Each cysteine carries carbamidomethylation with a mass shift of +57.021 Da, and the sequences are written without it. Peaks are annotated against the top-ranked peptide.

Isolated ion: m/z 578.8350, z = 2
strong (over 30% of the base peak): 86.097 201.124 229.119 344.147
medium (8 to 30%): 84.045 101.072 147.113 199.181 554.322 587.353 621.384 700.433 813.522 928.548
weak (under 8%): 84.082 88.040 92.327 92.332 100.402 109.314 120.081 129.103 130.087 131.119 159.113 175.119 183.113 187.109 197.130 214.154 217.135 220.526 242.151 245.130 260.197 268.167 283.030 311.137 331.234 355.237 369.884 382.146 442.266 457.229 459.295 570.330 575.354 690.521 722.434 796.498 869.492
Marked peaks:
ion	m/z
y1 +K	147.113
y2 +L	260.197
y3 +A	331.234
y4 +Q	459.295
y5 +Q	587.353
y6 +L	700.433
y7 +L	813.522
y8 +D	928.548
b2 +DL	229.119
b3 +D	344.147
b4 +L	457.229
y1-H2O	129.103
y1-NH3	130.087
y4-NH3	442.266
y7-NH3	796.498
a1	88.040
a2	201.124
internal-LQ-CO	214.154
internal-LQ	242.151
internal-LLQ	355.237
Q-NH3 immonium	84.045
K-NH3 immonium	84.082
L/I immonium	86.097
Q immonium	101.072
Putative peptide: DLDLLQQALK
How sure: confident
PTMs: none
Monoisotopic mass: 1155.6499 Da
Precursor error: +4.8 ppm
Explained intensity: 77%
Bond coverage: 8 of 9
Protein match: Cell surface hyaluronidase (Cemip2, Q5FWI3)
Residues: 1372-1381
Measured neutral mass: 1155.655 Da

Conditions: The specimen is from Mus musculus. Sample conditions: strain: F9; tumor type: teratocarcinoma; extract: membrane-enriched fraction. Proteins were cut into peptides with trypsin. The measurements used Q Exactive as the mass spectrometer and HCD for fragmentation.